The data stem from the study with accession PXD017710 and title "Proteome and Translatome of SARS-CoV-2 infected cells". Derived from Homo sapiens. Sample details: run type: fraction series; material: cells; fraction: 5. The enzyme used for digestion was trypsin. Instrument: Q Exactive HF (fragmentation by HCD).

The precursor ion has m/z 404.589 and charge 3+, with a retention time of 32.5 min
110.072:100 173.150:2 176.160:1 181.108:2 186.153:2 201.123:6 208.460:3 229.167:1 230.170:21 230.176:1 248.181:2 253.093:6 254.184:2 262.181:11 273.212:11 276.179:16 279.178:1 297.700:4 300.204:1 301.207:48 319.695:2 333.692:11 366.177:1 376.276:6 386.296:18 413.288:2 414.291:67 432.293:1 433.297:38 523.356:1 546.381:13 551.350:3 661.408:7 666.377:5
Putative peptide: (tmt)-AIHDLGK(tmt)
Estimated confidence: 0.99
Modifications: a TMT 6/10/11-plex tag on the N-terminus and a TMT 6/10/11-plex tag on K7; Chemical formula: C49[13C]8H96N12[15N]2O14; Calculated monoisotopic mass: 1210.7440 Da; Share of listed intensity explained: 89%; Bond coverage: 6 of 6; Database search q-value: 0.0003; Residues the ladder does not order: none
Labelled peaks:
imm H: 110.072
intact tag: 230.170
int HD: 253.093
a1: 273.212
b3(2+): 276.179
b1: 301.207
b4(2+): 333.692
int IHD: 366.177
y1: 376.276
a2: 386.296
b2: 414.291
y2: 433.297
a3: 523.356
y3: 546.381
b3: 551.350
y4: 661.408
b4: 666.377